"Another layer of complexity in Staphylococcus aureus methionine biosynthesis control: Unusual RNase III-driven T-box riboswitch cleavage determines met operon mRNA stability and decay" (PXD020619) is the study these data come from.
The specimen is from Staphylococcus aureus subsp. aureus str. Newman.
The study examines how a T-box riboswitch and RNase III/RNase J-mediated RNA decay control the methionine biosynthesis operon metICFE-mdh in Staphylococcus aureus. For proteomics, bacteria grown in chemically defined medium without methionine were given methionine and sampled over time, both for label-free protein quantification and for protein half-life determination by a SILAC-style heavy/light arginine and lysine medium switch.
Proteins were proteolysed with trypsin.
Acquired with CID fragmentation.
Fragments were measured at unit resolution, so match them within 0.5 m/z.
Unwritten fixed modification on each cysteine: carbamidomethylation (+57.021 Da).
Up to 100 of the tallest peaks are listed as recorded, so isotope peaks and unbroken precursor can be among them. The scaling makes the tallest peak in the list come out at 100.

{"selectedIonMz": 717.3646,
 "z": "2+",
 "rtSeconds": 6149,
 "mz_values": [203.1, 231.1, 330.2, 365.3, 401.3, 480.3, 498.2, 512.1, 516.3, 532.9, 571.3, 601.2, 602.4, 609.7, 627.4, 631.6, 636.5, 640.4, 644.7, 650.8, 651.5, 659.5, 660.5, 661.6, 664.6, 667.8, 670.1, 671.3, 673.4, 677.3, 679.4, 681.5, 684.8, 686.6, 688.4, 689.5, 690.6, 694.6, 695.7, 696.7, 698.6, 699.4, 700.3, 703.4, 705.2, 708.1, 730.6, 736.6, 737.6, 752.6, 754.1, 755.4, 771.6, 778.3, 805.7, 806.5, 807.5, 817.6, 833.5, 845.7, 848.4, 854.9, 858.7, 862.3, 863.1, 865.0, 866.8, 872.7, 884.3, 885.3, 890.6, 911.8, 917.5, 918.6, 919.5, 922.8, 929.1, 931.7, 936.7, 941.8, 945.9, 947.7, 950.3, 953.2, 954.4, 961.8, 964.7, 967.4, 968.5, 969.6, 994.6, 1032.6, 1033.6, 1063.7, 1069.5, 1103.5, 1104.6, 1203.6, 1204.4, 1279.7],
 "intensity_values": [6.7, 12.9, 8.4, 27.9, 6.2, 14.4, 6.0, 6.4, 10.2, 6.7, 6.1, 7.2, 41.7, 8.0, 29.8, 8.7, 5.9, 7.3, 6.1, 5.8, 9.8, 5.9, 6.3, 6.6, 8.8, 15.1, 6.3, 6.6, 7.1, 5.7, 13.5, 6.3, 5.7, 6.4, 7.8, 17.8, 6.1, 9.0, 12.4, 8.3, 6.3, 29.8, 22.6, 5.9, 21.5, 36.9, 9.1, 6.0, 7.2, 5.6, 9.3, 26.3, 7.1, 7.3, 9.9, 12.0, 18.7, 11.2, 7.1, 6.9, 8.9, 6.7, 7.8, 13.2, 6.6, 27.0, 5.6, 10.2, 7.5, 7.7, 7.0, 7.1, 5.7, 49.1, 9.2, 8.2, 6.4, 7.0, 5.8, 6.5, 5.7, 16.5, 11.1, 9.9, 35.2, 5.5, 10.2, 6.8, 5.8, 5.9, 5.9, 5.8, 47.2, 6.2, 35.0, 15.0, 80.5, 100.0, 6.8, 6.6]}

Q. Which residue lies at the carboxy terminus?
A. It is lysine (K).

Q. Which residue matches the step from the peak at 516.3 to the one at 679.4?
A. The difference is 163.1, which corresponds to tyrosine (Y), residue mass 163.1.

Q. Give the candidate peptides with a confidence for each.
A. VMVADYQFDPLK[+8.0142]
How sure: confident, 99%

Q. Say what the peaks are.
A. y(3) 365.3, y(4) 480.3, y(5) 627.4, y(6) 755.4, y(7) 918.6, y(8) 1033.6, y(9) 1104.6, y(10) 1203.6, y(10) 2+ 602.4, y(11) 2+ 667.8, b(2) 231.1, b(3) 330.2, b(4) 401.3, b(5) 516.3, b(6) 679.4, b(7) 807.5, b(8) 954.4, b(9) 1069.5, b(11) 1279.7, b(5)-H2O 498.2, a(2) 203.1, precursor-H2O 2+ 708.1, y(7) M+1 919.5

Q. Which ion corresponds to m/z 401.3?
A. The annotation at m/z 401.3 is b(4), which stands for the first 4 residues (VMVA), charge 1+.